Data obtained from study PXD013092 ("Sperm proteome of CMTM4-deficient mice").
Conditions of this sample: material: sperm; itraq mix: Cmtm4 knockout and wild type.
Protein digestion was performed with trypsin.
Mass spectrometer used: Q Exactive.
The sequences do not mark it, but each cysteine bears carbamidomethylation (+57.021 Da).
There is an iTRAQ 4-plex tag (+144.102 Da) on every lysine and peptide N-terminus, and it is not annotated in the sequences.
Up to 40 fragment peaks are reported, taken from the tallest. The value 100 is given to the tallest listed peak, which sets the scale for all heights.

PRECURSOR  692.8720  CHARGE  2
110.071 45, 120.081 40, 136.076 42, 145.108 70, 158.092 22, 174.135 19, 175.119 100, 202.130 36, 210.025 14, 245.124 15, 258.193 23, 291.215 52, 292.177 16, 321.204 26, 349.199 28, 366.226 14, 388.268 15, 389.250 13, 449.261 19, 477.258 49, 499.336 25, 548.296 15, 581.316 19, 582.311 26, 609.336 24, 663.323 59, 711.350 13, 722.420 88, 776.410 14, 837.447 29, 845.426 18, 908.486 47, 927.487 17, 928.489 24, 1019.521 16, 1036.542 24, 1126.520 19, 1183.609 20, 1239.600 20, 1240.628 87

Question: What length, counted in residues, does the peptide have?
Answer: It contains 11 residues.

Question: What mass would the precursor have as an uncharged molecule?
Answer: Multiplying (m/z − 1.00728) by 2 gives a neutral mass of 1383.729 Da.

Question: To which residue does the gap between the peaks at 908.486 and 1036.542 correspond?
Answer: The gap amounts to 128.056; the matching residue is glutamine (Q) at residue mass 128.059.

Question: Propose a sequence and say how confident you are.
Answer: GFQADISFISR
Match confidence: very high

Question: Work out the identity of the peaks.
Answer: 175.12 is y1, 722.42 is y6, 145.11 is whole tag, 663.32 is b5, 477.26 is b3, 908.49 is y8, 120.08 is Imm-F, 202.13 is b1, 837.45 is y7, 349.20 is b2, 321.20 is a2, 1036.54 is y9, 609.34 is y5, 158.09 is y1-NH3, 1183.61 is y10, 174.14 is a1, 449.26 is a3, 845.43 is b7-H2O, 1019.52 is y9-NH3, 245.12 is y2-NH3, 548.30 is b4, 776.41 is b6